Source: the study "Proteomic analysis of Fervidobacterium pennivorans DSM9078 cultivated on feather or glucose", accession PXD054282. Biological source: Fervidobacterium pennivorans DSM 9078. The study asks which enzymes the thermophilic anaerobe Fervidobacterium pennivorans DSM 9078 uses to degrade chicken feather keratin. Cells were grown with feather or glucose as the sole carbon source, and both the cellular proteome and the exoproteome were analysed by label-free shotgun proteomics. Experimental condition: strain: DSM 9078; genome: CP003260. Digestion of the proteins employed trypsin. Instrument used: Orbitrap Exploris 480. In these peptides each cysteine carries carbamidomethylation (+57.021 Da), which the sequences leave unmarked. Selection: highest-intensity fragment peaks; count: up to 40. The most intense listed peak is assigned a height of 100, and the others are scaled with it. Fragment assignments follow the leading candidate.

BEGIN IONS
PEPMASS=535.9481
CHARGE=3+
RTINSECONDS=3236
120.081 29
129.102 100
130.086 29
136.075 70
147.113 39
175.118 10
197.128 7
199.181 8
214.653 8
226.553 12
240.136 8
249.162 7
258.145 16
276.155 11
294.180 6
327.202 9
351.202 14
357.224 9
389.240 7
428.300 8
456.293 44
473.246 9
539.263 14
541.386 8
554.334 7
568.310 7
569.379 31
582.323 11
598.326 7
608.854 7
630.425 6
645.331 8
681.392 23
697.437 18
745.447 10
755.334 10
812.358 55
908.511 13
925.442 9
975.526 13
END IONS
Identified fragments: 147.11 y1; 294.18 y2; 351.20 y3; 539.26 y5; 755.33 y7; 812.36 y8; 925.44 y9; 197.13 b2; 568.31 b5; 681.39 b6; 129.10 y1-H2O; 130.09 y1-NH3; 240.14 int. LGS-H2O; 258.15 int. LGS; 582.32 int. PKENL; 120.08 Imm-F
Peptide call: VPKENLLGSEGMGFK, very high
Formula: C71H116N18O22S
Calculated mass: 1604.8232 Da
Mass error: -0.5 ppm
Share of listed intensity explained: 52%
Cleavages seen: 9 of 14
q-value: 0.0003
Protein: Acyl-CoA dehydrogenase (Ferpe_1160, H9UCL6)
Protein positions: 219-233
Organism: Fervidobacterium pennivorans
Neutral mass: 1604.822 Da
Order not shown by the fragments: V1-P2, K3-N5, S9-E10, G11-M12
Likely interfering peptide: SRLVIQYDKLLEK, charge 3, m/z 535.65; its peaks: 276.16 y2; 357.22 b3; 389.24 y3; 456.29 b4; 569.38 b5; 697.44 b6; 745.45 y6; 908.51 y7; 975.53 b8